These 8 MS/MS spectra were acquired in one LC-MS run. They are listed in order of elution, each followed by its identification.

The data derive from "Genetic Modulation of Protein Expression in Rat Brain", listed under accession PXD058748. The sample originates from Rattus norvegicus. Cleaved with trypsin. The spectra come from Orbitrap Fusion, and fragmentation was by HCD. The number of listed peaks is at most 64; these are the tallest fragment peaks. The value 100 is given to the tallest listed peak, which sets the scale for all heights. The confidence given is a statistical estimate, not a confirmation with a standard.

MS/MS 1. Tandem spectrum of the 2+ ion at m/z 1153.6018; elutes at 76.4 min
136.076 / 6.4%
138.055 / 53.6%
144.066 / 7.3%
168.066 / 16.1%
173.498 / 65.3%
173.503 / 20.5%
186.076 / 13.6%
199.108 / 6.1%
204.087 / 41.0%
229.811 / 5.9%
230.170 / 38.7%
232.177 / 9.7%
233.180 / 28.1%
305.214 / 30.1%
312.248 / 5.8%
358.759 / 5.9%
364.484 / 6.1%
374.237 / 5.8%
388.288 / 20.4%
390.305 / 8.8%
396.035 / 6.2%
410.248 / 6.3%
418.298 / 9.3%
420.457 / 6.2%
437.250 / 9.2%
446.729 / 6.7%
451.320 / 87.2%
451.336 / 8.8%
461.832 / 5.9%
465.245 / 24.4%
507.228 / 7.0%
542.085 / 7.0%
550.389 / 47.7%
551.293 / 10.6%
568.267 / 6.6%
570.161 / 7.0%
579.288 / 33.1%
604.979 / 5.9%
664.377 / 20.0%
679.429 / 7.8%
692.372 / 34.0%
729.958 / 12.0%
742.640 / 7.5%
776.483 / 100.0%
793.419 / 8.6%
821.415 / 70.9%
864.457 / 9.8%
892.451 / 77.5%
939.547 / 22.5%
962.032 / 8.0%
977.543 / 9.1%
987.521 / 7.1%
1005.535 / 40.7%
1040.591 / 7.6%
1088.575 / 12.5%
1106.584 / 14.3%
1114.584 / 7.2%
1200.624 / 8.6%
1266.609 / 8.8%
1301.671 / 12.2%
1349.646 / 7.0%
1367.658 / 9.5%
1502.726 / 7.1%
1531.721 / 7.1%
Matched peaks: 136.076 immonium Y, 305.214 intact tag, 437.250 a1, 451.320 y1, 465.245 b1, 550.389 y2, 551.293 a2, 579.288 b2, 664.377 a3, 679.429 y3, 692.372 b3, 776.483 y4, 793.419 a4, 821.415 b4, 864.457 y12++, 892.451 b5, 939.547 y5, 977.543 a6, 987.521 b6-H2O, 1005.535 b6, 1040.591 y6, 1088.575 b7-H2O, 1106.584 b7, 1200.624 y7, 1266.609 b8, 1301.671 y8, 1349.646 b9-H2O, 1367.658 b9
Sequences that fit:
1. (+304.21)-C(+57.02)NLEALTC(+57.02)TYPEVK(+304.21)	secure, 99%
Mods: a TMTpro tag on the N-terminus, carbamidomethylation on C1, carbamidomethylation on C8 and a TMTpro tag on K14
Molecular formula: C88[13C]14H166N20[15N]4O31S2
Calculated monoisotopic mass: 2305.1943 Da
Mass error: -2.3 ppm
Bond coverage: 13 of 13
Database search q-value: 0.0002

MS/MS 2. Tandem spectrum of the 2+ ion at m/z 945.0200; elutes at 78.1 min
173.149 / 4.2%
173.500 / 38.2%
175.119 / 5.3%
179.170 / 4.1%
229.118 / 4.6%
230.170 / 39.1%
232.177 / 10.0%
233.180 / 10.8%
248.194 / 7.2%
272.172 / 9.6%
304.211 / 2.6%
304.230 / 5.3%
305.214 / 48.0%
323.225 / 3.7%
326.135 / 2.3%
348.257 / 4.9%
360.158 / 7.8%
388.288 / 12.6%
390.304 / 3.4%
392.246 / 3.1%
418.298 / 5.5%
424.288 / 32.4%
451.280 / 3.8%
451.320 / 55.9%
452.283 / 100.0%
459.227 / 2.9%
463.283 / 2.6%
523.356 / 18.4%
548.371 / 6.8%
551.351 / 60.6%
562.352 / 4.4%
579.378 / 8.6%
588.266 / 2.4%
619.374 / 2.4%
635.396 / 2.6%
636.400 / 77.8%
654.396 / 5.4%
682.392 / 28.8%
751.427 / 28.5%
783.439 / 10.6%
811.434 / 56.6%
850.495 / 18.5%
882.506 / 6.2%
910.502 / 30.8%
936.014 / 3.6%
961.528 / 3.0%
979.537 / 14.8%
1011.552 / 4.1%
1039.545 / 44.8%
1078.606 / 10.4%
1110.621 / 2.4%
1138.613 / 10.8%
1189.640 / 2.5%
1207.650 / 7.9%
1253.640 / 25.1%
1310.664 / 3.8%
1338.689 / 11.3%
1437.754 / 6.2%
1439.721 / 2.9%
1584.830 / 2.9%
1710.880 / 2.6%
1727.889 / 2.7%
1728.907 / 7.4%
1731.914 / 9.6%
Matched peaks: 229.118 int. EV, 305.214 intact tag, 360.158 int. VME, 424.288 a1, 451.320 y1, 452.283 b1, 459.227 int. VMEV, 523.356 a2, 551.351 b2, 562.352 y2-NH3, 579.378 y2, 619.374 y3-NH3, 636.400 y3, 654.396 a3, 682.392 b3, 751.427 y4, 783.439 a4, 811.434 b4, 850.495 y5, 882.506 a5, 910.502 b5, 936.014 parent-H2O++, 961.528 y6-H2O, 979.537 y6, 1011.552 a6, 1039.545 b6, 1078.606 y7, 1110.621 a7, 1138.613 b7, 1189.640 y8-H2O, 1207.650 y8, 1253.640 b8, 1310.664 b9, 1338.689 y9, 1437.754 y10
Sequences that fit:
1. (+304.21)-FVMEVEVDGQK(+304.21)	secure, 99%
Mods: a TMTpro tag on the N-terminus and a TMTpro tag on K11
Molecular formula: C72[13C]14H139N15[15N]4O25S
Calculated monoisotopic mass: 1888.0261 Da
Mass error: -0.4 ppm
Bond coverage: 10 of 10
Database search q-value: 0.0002

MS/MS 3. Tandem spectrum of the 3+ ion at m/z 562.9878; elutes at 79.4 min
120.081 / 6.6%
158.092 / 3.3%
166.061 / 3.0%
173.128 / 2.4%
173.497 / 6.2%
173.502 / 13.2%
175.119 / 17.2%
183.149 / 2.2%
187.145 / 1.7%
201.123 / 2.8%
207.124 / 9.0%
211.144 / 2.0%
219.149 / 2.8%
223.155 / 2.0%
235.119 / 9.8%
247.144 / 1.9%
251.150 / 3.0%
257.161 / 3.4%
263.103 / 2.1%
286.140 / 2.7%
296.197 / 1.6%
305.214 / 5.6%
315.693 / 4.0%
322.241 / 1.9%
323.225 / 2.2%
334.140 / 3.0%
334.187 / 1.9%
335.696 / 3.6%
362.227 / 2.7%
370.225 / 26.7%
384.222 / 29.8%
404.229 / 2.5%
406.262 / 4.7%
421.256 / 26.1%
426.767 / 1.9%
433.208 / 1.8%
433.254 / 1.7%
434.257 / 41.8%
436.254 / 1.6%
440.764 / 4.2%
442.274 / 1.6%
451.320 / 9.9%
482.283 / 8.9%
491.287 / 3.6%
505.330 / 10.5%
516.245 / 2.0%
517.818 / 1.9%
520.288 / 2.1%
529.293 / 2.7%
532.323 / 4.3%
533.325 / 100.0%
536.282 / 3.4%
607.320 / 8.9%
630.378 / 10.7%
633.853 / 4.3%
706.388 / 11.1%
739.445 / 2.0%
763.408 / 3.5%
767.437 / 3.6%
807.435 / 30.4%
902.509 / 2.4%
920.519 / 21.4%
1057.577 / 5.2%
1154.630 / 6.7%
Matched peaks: 120.081 immonium F, 158.092 y1-NH3, 173.128 int. TV-CO, 175.119 y1, 201.123 int. TV, 207.124 int. PH-CO, 219.149 int. FV-CO, 223.155 int. HL-CO, 235.119 int. PH, 247.144 int. FV, 251.150 int. HL, 257.161 y2-NH3, 263.103 int. DF, 286.140 int. VAD, 305.214 intact tag, 334.140 int. ADF, 334.187 int. VPH, 384.222 b4++, 406.262 a1, 421.256 y3, 433.208 int. VADF, 434.257 b1, 440.764 b5++, 482.283 b6-H2O++, 491.287 b6++, 505.330 a2, 520.288 y9-H2O++, 529.293 y9++, 533.325 b2, 536.282 y4, 607.320 y5, 630.378 b3, 633.853 b9++, 706.388 y6, 739.445 a4, 767.437 b4, 807.435 y7, 902.509 y8-H2O, 920.519 y8, 1057.577 y9, 1154.630 y10
Sequences that fit:
1. (+304.21)-EVPHLTVADFVR	secure, 99%
Mods: a TMTpro tag on the N-terminus
Molecular formula: C71[13C]7H124N18[15N]2O21
Calculated monoisotopic mass: 1685.9425 Da
Mass error: -0.6 ppm
Bond coverage: 10 of 11
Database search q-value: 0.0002
Source protein: Inactive tyrosine-protein kinase PEAK1 (Peak1, D4A563)
Protein positions: 1452-1463
Taxon: Rattus norvegicus

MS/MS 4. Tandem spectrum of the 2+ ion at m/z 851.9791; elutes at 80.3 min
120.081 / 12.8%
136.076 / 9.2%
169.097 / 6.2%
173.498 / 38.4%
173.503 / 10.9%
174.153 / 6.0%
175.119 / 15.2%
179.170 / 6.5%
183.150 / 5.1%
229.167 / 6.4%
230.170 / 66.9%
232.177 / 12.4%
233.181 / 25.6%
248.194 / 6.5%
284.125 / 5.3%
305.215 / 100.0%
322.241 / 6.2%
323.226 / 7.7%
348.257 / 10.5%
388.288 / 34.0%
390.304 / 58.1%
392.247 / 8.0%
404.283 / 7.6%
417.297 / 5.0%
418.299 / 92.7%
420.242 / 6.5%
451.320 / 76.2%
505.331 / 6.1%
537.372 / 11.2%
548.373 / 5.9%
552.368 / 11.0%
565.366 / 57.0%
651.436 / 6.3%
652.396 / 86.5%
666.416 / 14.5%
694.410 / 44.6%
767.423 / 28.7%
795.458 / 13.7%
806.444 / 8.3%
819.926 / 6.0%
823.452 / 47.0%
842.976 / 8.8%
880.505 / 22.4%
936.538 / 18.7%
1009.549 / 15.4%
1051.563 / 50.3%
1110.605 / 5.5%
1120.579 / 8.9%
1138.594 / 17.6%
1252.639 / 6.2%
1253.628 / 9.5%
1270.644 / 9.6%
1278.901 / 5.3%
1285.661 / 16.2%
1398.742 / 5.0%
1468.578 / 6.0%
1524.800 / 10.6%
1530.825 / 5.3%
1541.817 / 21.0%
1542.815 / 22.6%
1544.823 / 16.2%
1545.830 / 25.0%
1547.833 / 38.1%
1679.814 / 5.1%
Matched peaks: 120.081 immonium F, 305.215 intact tag, 390.304 a1, 418.299 b1, 451.320 y1, 537.372 a2, 565.366 b2, 652.396 y3, 666.416 a3, 694.410 b3, 767.423 y4, 795.458 a4, 823.452 b4, 842.976 parent-H2O++, 880.505 y5, 936.538 b5, 1009.549 y6, 1051.563 b6, 1110.605 a7, 1120.579 b7-H2O, 1138.594 b7, 1252.639 b8, 1285.661 y8
Sequences that fit:
1. (+304.21)-LFEELDSNK(+304.21)	secure, 99%
Mods: a TMTpro tag on the N-terminus and a TMTpro tag on K9
Molecular formula: C64[13C]14H125N13[15N]4O24
Calculated monoisotopic mass: 1701.9434 Da
Mass error: +0.1 ppm
Bond coverage: 8 of 8
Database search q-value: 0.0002

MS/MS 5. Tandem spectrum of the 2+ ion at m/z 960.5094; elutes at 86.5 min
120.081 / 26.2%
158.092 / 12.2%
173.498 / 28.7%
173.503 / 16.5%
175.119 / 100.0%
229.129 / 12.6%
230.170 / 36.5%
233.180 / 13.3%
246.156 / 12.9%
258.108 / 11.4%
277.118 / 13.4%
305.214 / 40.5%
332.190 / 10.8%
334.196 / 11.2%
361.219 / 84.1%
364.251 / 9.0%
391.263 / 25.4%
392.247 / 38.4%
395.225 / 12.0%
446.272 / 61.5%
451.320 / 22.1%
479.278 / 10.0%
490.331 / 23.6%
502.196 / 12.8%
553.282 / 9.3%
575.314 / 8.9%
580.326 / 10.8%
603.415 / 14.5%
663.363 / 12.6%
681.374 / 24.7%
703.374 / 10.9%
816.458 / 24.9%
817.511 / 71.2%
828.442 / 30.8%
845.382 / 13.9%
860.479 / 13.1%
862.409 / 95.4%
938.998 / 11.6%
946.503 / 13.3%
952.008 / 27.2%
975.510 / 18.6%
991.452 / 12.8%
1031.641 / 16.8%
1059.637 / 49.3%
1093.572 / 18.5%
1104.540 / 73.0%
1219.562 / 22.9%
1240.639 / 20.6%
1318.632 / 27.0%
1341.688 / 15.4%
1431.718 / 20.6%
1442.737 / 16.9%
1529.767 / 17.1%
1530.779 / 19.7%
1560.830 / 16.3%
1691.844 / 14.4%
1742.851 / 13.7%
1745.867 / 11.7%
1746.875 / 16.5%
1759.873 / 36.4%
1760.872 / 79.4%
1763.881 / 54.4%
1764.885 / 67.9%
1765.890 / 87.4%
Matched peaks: 120.081 immonium F, 158.092 y1-NH3, 175.119 y1, 229.129 y2-NH3, 246.156 y2, 305.214 intact tag, 364.251 a1, 392.247 b1, 446.272 y4, 479.278 b2, 575.314 y5, 580.326 b3, 663.363 b4-H2O, 681.374 b4, 703.374 y6, 816.458 y7, 828.442 b5, 975.510 b6
Sequences that fit:
1. (+304.21)-SSTTFFELQESIAR	secure, 99%
Mods: a TMTpro tag on the N-terminus
Molecular formula: C79[13C]7H135N19[15N]2O28
Calculated monoisotopic mass: 1918.9961 Da
Mass error: +4.2 ppm
Bond coverage: 12 of 13
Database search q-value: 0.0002
Source protein: Deubiquitinating protein VCPIP1 (Vcpip1, Q8CF97)
Protein positions: 792-805
Taxon: Rattus norvegicus

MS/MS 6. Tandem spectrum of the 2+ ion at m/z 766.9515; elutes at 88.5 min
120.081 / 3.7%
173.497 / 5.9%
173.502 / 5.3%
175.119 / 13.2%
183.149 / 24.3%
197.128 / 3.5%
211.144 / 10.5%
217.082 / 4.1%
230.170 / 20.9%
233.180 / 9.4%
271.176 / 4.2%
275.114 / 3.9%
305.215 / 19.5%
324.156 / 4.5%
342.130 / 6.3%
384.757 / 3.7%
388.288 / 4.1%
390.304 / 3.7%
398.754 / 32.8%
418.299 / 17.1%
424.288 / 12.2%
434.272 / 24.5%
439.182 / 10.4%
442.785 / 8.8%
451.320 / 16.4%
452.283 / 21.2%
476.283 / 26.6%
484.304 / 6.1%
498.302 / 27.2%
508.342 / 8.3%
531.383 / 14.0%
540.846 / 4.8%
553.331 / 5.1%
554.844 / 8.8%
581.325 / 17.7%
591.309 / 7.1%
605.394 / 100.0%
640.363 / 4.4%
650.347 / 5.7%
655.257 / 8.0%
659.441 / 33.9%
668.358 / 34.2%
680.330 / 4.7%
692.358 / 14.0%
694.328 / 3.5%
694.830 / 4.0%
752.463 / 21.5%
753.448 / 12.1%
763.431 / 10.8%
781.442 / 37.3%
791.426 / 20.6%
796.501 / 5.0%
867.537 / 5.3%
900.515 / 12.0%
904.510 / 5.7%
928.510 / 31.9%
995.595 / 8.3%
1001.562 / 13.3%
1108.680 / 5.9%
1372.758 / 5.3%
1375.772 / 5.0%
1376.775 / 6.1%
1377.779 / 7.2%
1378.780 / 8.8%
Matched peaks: 120.081 immonium F, 305.215 intact tag, 424.288 a1, 451.320 y1, 452.283 b1, 508.342 y2, 553.331 a2, 581.325 b2, 605.394 y3, 640.363 a3, 650.347 b3-H2O, 668.358 b3, 752.463 y4, 753.448 a4, 763.431 b4-H2O, 781.442 b4, 900.515 a5, 928.510 b5
Sequences that fit:
1. (+304.21)-FESLFPGK(+304.21)	secure, 99%
Mods: a TMTpro tag on the N-terminus and a TMTpro tag on K8
Molecular formula: C61[13C]14H115N11[15N]4O18
Calculated monoisotopic mass: 1531.8896 Da
Mass error: -0.7 ppm
Bond coverage: 7 of 7
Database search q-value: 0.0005
Source protein: Protein flightless-1 homolog (Flii, Q5RKI5)
Protein positions: 1010-1017
Taxon: Rattus norvegicus

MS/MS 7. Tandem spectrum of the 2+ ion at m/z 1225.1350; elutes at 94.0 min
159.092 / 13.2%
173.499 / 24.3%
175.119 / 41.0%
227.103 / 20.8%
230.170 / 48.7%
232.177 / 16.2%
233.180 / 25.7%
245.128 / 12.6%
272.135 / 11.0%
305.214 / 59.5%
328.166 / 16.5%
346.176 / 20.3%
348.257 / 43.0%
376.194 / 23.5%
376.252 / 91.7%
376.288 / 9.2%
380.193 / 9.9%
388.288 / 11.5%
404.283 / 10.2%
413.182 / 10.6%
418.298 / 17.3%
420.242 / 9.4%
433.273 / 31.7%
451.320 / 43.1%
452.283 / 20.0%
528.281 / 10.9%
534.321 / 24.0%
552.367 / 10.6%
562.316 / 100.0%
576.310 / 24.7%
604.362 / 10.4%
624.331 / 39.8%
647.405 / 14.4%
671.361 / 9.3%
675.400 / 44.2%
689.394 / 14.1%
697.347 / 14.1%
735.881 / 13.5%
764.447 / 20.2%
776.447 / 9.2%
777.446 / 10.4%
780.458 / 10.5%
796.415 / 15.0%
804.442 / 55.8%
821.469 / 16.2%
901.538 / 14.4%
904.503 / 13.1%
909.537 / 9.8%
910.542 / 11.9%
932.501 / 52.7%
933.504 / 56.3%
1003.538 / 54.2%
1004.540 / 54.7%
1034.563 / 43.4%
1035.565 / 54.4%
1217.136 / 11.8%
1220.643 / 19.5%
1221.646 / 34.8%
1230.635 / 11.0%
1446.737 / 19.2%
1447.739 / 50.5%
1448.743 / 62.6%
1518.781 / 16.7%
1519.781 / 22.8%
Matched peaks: 159.092 immonium W, 175.119 y1, 227.103 int. PE, 245.128 int. PF, 272.135 y2-NH3, 305.214 intact tag, 328.166 int. PFT-H2O, 346.176 int. PFT, 348.257 a1, 376.194 y3, 376.252 b1, 413.182 int. PEW, 433.273 b2, 534.321 a3, 562.316 b3, 576.310 y5, 647.405 a4, 675.400 b4, 689.394 y6, 776.447 a5, 804.442 b5, 904.503 a6, 932.501 b6, 933.504 b6 isotope, 1003.538 b7, 1004.540 b7 isotope, 1034.563 y9, 1035.565 y9 isotope, 1220.643 y10, 1446.737 y12
Sequences that fit:
1. (+304.21)-AGELEQAPEWPFTLSISNR	secure, 99%
Mods: a TMTpro tag on the N-terminus
Molecular formula: C104[13C]7H170N26[15N]2O34
Calculated monoisotopic mass: 2448.2610 Da
Mass error: -2.3 ppm
Bond coverage: 13 of 18
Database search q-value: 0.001
Source protein: Rhotekin (Rtkn, Q6V7V2)
Protein positions: 355-373
Taxon: Rattus norvegicus

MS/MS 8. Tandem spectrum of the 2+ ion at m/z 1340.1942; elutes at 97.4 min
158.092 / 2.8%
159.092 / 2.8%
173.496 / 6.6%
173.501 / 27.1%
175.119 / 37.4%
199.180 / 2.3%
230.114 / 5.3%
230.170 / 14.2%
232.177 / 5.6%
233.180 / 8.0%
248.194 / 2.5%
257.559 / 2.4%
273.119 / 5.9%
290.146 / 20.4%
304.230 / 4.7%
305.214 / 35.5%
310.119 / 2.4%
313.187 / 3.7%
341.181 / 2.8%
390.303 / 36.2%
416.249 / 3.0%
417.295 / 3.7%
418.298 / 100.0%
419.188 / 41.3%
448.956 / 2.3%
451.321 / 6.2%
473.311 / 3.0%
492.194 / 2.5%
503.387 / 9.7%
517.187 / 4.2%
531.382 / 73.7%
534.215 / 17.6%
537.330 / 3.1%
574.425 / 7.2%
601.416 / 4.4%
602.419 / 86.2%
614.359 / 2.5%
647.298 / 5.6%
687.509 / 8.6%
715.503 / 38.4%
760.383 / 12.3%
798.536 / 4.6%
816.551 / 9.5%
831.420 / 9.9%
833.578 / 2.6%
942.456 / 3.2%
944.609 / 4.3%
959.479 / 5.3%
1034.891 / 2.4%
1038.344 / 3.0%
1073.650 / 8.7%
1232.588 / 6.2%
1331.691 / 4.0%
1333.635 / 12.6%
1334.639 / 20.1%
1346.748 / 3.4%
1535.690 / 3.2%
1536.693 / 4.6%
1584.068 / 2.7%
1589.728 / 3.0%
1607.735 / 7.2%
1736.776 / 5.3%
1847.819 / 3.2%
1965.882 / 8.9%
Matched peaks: 158.092 y1-NH3, 159.092 immonium W, 175.119 y1, 230.114 int. TQ, 273.119 y2-NH3, 290.146 y2, 305.214 intact tag, 313.187 int. QAL, 390.303 a1, 418.298 b1, 419.188 y3, 503.387 a2, 517.187 y4-NH3, 531.382 b2, 534.215 y4, 574.425 a3, 602.419 b3, 647.298 y5, 687.509 a4, 715.503 b4, 760.383 y6, 798.536 b5-H2O, 816.551 b5, 831.420 y7, 942.456 y8-NH3, 944.609 b6, 959.479 y8, 1073.650 b7, 1232.588 y10, 1331.691 parent-NH3++, 1333.635 y11, 1334.639 y11 isotope, 1346.748 b10, 1535.690 y13, 1536.693 y13 isotope
Sequences that fit:
1. (+304.21)-LLAITQEASDTSWQALIDEDR	secure, 99%
Mods: a TMTpro tag on the N-terminus
Molecular formula: C110[13C]7H188N28[15N]2O41
Calculated monoisotopic mass: 2678.3724 Da
Mass error: +0.5 ppm
Bond coverage: 18 of 20
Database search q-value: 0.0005
Source protein: Sarcolemmal membrane-associated protein (Slmap, P0C219)
Protein positions: 194-214
Taxon: Rattus norvegicus